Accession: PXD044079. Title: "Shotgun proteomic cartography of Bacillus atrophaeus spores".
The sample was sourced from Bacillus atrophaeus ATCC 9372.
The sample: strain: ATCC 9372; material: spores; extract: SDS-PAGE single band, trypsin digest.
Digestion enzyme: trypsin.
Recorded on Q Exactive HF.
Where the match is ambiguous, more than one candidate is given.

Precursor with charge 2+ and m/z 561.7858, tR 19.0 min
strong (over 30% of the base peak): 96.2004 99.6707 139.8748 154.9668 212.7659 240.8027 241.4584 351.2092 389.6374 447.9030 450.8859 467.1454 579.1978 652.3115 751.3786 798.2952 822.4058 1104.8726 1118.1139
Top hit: AGATAVTTSDTK (prob. 0.90)
Calculated mass: 1121.5564 Da
Precursor error: +0.5 ppm
Share of listed intensity explained: 29%
Protein: Glycerol uptake operon antiterminator regulatory protein (BATR1942_02235, A0ABM5LUI1)
Residues: 167-178
Observed mass: 1121.557 Da
Ion assignments: y6+ (652.3115), y7+ (751.3786), y8+ (822.4058)